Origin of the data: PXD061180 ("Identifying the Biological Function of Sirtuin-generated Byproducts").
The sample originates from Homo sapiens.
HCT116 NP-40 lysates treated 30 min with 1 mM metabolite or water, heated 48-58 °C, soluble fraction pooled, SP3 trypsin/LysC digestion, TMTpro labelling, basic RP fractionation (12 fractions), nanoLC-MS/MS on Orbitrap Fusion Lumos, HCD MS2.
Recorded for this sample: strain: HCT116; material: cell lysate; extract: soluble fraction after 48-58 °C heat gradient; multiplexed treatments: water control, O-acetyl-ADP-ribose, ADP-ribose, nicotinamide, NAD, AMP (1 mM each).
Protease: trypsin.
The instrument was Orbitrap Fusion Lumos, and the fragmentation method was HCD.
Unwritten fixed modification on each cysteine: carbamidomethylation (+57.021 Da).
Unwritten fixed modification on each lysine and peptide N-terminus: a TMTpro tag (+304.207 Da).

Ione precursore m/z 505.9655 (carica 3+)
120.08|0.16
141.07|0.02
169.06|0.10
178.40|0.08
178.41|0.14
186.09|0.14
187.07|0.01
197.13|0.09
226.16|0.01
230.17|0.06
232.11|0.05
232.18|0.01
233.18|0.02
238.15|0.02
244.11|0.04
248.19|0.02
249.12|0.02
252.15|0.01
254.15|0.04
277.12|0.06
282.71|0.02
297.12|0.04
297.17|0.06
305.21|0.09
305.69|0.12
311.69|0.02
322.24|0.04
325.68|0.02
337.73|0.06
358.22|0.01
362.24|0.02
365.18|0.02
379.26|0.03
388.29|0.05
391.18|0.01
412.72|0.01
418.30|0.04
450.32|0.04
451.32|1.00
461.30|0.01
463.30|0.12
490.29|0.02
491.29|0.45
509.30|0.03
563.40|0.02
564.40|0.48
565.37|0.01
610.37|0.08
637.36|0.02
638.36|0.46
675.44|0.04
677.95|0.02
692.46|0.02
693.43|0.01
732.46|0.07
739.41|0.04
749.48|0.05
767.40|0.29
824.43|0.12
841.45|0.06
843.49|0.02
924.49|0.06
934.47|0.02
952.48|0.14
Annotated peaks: 451.32 (y1 +K), 226.16 (y1 2+), 564.40 (y2 +L), 282.71 (y2 2+), 692.46 (y3 +Q), 749.48 (y4 +G), 491.29 (b1 +W), 638.36 (b2 +F), 767.40 (b3 +E), 824.43 (b4 +G), 952.48 (b5 +Q), 675.44 (y3-NH3), 732.46 (y4-NH3), 934.47 (b5-H2O), 463.30 (a1), 610.37 (a2), 739.41 (a3), 924.49 (a5), 169.06 (internal EG-H2O), 186.09 (internal GQ), 187.07 (internal EG), 249.12 (internal FE-CO), 277.12 (internal FE), 120.08 (imm(F)), 305.21 (cleaved tag)
Candidate peptides:
1) WFEGQLK, 0.99
Mods: only the fixed ones
Formula: C60[13C]14H112N12[15N]4O17
Precursor mass error: +0.3 ppm
Matched intensity: 74%
Observed mass: 1514.875 Da
Residues the ladder does not order: none